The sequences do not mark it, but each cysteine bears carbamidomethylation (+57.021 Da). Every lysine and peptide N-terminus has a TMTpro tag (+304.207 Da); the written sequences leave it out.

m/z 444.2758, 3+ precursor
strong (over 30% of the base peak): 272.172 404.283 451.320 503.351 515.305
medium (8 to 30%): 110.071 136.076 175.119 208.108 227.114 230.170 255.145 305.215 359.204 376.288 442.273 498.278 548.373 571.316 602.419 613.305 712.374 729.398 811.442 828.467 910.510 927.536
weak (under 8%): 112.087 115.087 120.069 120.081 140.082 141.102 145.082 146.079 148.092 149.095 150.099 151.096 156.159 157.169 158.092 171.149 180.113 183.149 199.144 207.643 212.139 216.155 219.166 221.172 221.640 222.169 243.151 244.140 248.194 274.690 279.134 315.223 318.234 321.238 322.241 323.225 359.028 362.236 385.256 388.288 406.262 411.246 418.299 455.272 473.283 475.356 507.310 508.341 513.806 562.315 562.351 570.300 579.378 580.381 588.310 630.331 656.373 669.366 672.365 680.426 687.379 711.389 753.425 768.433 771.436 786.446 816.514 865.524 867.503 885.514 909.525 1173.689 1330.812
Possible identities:
  VVVVDSRPR (confidence 0.99)
Modifications: only the fixed ones | Molecular formula: C52[13C]7H104N16[15N]2O16 | Protein's organism: Mus musculus | Order not shown by the fragments: S6-R7
Peak identities: y4 (515.305); b1 (404.283); y2 (272.172); b2 (503.351); y4-17 (498.278); tag ion (305.215); y1 (175.119); y6 (729.398); y8 (927.536); y8-17 (910.510); y2-17 (255.145); y5-17 (613.305); b3 (602.419); a1 (376.288); y6-17 (712.374); y7-17 (811.442); y7 (828.467); int VV (199.144); int SR (244.140); int VV-28 (171.149); immonium R-17 (112.087); y5 (630.331); y1-17 (158.092); b5 (816.514); prec (1330.812); y6-18 (711.389); y8-18 (909.525); a2 (475.356); y3-17 (411.246)

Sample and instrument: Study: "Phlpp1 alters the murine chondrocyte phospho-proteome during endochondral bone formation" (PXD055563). Material from Mus musculus was analysed. The protein sample was treated with trypsin for digestion. Instrument | Orbitrap Fusion Lumos.